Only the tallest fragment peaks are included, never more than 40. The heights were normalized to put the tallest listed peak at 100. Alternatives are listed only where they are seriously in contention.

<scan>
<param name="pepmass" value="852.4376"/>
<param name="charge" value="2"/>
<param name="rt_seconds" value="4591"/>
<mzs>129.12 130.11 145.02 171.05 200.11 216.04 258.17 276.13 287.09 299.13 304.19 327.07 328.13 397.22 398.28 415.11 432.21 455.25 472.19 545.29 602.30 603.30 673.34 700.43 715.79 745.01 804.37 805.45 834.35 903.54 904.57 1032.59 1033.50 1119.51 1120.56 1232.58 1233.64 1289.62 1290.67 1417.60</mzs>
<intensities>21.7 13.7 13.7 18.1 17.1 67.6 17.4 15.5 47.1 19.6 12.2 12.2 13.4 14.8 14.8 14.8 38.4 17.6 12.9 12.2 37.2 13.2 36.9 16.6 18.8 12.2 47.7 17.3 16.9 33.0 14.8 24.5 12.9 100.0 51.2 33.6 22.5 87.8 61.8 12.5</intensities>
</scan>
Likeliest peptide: SGAAQGLSEVMAGLGVEK (secure)
Mods: none
Calculated mass: 1702.8560 Da
Precursor mass error: +2.7 ppm
Explained intensity: 86%
Bonds covered: 14 of 17
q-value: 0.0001
Observed mass: 1702.861 Da
Peaks accounted for:
m/z 276.13: y2
m/z 432.21: y4
m/z 545.29: y5
m/z 602.30: y6
m/z 673.34: y7
m/z 804.37: y8
m/z 903.54: y9
m/z 1032.59: y10
m/z 1119.51: y11
m/z 1232.58: y12
m/z 1289.62: y13
m/z 1417.60: y14
m/z 745.01: y15^2
m/z 145.02: b2
m/z 216.04: b3
m/z 287.09: b4
m/z 415.11: b5
m/z 472.19: b6
m/z 129.12: y1-18
m/z 258.17: y2-18
m/z 700.43: y14-18^2
m/z 397.22: b5-18
m/z 455.25: b6-17
m/z 603.30: y6 13C
m/z 805.45: y8 13C
m/z 904.57: y9 13C
m/z 1033.50: y10 13C
m/z 1120.56: y11 13C
m/z 1233.64: y12 13C
m/z 1290.67: y13 13C

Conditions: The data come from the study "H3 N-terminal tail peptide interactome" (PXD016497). Organism(s): Xenopus laevis. Streptavidin beads carrying biotinylated H3.3 tail peptides incubated with interphase or mitotic egg extracts, washed, on-bead trypsin/LysC digestion, C18 StageTip desalting; RSLCnano nanoLC coupled to an Orbitrap Fusion Tribrid; Sequest HF search (Proteome Discoverer). The sample: material: egg extract; extract: biotinylated H3.3 N-terminal tail peptide pull-down, streptavidin beads. enzyme=trypsin. The fragments were produced by HCD. Fragment m/z values are accurate only to about 0.5.